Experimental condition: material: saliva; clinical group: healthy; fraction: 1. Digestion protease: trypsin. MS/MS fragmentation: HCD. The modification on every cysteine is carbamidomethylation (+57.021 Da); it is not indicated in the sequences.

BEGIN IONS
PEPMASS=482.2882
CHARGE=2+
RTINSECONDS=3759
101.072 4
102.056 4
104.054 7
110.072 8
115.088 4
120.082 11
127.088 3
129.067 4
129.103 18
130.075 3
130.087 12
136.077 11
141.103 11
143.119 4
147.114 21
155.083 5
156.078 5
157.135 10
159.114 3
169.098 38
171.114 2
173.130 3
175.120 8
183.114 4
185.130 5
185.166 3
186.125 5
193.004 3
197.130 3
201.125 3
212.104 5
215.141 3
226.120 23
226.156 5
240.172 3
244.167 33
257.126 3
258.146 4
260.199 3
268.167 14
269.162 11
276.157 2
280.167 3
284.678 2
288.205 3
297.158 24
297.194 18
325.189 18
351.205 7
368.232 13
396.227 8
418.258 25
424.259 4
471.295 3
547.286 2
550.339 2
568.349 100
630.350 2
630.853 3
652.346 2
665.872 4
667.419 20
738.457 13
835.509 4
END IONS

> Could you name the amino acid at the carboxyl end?
K, that is, lysine.

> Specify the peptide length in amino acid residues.
Peptide length = 11 residues.

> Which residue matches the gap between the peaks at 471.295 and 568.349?
The separation is 97.054, consistent with proline (P) at residue mass 97.053.

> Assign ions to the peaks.
| m/z | ion |
|---|---|
| 147.114 | y1 |
| 244.167 | y2 |
| 471.295 | y5 |
| 568.349 | y6 |
| 284.678 | y6++ |
| 667.419 | y7 |
| 738.457 | y8 |
| 835.509 | y9 |
| 418.258 | y9++ |
| 129.067 | b2 |
| 226.120 | b3 |
| 297.158 | b4 |
| 396.227 | b5 |
| 129.103 | y1-H2O |
| 130.087 | y1-NH3 |
| 226.156 | y2-H2O |
| 101.072 | a2 |
| 269.162 | a4 |
| 368.232 | a5 |
| 127.088 | internal GP-CO |
| 141.103 | internal PA-CO |
| 143.119 | internal AV-CO |
| 155.083 | internal GP |
| 169.098 | internal PA |
| 171.114 | internal AV |
| 197.130 | internal VP |
| 212.104 | internal PGG |
| 268.167 | internal PAV |
| 325.189 | internal GPAV |

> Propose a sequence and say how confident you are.
1) AGPAVPGGLPK (almost certain, 99%)

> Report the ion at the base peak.
The peak at m/z 568.349 is assigned to y6, which represents the last 6 residues (PGGLPK), charge 1+.

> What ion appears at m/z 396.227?
That peak, m/z 396.227, is b5: the first 5 residues (AGPAV), charge 1+.

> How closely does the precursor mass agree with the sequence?
Taking 482.2847 as the calculated m/z, the error equals +7.2 ppm.

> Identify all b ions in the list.
b2, b3, b4 and b5.